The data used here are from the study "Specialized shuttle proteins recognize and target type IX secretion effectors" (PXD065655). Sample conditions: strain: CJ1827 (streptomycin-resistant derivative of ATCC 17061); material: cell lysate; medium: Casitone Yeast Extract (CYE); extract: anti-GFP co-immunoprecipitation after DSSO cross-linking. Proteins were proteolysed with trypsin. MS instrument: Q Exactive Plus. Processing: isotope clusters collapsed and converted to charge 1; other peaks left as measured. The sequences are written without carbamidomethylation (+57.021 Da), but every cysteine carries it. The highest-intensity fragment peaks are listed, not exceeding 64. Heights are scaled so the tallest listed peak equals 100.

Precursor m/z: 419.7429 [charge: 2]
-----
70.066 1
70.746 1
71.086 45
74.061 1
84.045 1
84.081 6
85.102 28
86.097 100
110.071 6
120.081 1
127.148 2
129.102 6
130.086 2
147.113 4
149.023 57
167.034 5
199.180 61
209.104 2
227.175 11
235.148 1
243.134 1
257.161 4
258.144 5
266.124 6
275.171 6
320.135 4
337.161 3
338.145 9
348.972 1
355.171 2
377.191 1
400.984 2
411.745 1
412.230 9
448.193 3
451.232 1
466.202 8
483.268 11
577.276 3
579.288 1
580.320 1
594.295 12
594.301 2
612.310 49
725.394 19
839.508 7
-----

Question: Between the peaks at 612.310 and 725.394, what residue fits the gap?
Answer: With a residue mass of 113.084, leucine or isoleucine (L/I) matches the gap of 113.084.

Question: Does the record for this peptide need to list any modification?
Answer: None.

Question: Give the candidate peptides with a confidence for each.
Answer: LIEAHQK
Certainty: 0.99

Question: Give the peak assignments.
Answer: 84.045 immonium E-H2O, 84.081 immonium K-NH3, 86.097 immonium L/I, 110.071 immonium H, 129.102 y1-H2O, 130.086 y1-NH3, 147.113 y1, 199.180 a2, 209.104 int. AH, 227.175 b2, 243.134 int. IE, 257.161 y2-H2O, 258.144 y2-NH3, 266.124 int. HQ, 275.171 y2, 320.135 int. EAH-H2O, 337.161 int. AHQ, 338.145 int. EAH, 412.230 y3, 451.232 int. IEAH, 466.202 int. EAHQ, 483.268 y4, 594.301 y5-H2O, 612.310 y5, 725.394 y6

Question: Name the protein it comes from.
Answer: Uncharacterized protein (SAMN05444388_101456, A0A1M5GKI6), residues 473 to 479; the same sequence is also encoded elsewhere (other genes: 2).

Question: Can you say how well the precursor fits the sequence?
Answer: From the calculated m/z, 419.7427, an error of +0.5 ppm follows.

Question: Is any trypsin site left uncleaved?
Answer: Zero missed sites.

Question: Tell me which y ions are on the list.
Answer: y1, y2, y3, y4, y5 and y6.